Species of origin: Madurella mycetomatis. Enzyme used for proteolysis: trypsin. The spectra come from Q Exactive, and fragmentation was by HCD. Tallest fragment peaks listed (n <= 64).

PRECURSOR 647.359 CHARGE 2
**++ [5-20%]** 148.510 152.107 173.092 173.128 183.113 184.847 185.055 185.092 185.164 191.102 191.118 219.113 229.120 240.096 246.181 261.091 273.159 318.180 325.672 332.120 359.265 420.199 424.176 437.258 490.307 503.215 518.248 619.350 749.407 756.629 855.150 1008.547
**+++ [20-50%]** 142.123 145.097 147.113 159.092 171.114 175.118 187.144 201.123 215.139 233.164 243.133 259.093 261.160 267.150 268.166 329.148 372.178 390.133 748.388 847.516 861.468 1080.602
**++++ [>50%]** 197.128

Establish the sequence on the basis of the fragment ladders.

The neutral mass calculated from the precursor m/z 647.359 and charge 2+ is 1292.703 Da.

y ions in order from the C-terminus, measured from water plus a proton (19.018):
y1 147.113: +128.095 = K
y2 246.181: +99.068 = V
y3 359.265: +113.084 = L/I
y4 490.307: +131.042 = M
y5 619.350: +129.043 = E
y6 748.388: +129.038 = E
y7 861.468: +113.080 = L/I
y8 1008.547: +147.079 = F
Interval from the last y ion to the full peptide (MH+): 285.16 = possibly V + W (order not shown)

Result: [285.16]FLEEMLVK, incomplete where a mass is shown. Read L as L or I.

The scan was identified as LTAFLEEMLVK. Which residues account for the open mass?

285.16 = LTA (calculated 285.169)
The whole peptide comes to 1292.705 Da, against 1292.703 measured.

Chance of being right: 99%
Interpreted peaks:
| m/z | ion |
|---|---|
| 147.113 | y1 |
| 187.144 | a2 |
| 197.128 | b2-18 |
| 215.139 | b2 |
| 246.181 | y2 |
| 268.166 | b3-18 |
| 359.265 | y3 |
| 372.178 | int(LEE) |
| 390.133 | int(EEM) |
| 490.307 | y4 |
| 503.215 | int(LEEM) |
| 619.350 | y5 |
| 748.388 | y6 |
| 861.468 | y7 |
| 1008.547 | y8 |